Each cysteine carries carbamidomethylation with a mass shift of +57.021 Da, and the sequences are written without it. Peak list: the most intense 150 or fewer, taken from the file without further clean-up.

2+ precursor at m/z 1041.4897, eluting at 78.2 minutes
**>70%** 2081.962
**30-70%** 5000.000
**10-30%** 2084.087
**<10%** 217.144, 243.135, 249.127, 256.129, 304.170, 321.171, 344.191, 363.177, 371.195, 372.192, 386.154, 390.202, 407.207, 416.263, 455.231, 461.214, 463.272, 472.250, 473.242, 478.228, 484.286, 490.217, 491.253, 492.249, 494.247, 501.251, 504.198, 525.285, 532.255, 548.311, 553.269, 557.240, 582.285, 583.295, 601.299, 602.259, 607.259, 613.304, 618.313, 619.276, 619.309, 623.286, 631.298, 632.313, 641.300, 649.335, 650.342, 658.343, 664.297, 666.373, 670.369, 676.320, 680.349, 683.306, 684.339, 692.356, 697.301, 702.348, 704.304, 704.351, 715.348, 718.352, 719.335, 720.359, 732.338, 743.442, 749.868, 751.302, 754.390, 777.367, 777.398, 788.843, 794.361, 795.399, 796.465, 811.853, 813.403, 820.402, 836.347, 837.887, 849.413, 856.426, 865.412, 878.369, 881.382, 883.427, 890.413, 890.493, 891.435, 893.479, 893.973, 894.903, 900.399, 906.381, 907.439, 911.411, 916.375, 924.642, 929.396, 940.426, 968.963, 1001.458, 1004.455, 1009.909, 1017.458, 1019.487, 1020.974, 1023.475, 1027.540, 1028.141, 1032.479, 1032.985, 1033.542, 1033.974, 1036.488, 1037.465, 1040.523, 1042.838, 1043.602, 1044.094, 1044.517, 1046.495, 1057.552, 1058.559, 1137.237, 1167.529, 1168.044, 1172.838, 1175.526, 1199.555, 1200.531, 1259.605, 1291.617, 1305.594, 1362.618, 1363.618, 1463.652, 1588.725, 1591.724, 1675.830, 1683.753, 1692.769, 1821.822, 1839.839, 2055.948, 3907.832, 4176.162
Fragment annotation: 407.207 is y3 +MTR, 494.247 is y4 +S, 631.298 is y5 +H, 794.361 is y6 +Y, 907.439 is y7 +L, 1036.488 is y8 +E, 1199.555 is y9 +Y, 1362.618 is y10 +Y, 1463.652 is y11 +T, 732.338 is y11++, 1591.724 is y12 +Q, 1692.769 is y13 +T, 1839.839 is y14 +F, 243.135 is b2 +EL, 390.202 is b3 +F, 491.253 is b4 +T, 619.309 is b5 +Q, 720.359 is b6 +T, 883.427 is b7 +Y, 1046.495 is b8 +Y, 1175.526 is b9 +E, 1588.725 is b12 +LYH, 890.413 is y7-NH3, 837.887 is y13-H2O++, 1821.822 is y14-H2O, 911.411 is y14-H2O++, 372.192 is b3-H2O, 473.242 is b4-H2O, 601.299 is b5-H2O, 702.348 is b6-H2O, 865.412 is b7-H2O, 894.903 is b14-H2O++, 1032.479 is precursor-H2O++, 2081.962 is precursor, 478.228 is internal FTQT, 1032.985 is precursor-H2O++ isotope, 1363.618 is y10 isotope
Hits:
1) ELFTQTYYELYHSMTR	0.99
Modifications: none
Calculated monoisotopic mass: 2080.9564 Da
Error: +4.0 ppm
Bond coverage: 12 of 15
Precursor neutral mass: 2080.965 Da
Residues the ladder does not order: E1-L2, M14-R16

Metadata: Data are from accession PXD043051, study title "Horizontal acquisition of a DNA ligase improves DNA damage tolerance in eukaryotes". The sample material stems from Adineta vaga. Experimental condition: material: whole animal soluble protein extract. Proteins were proteolysed with trypsin. MS instrument: timsTOF Pro.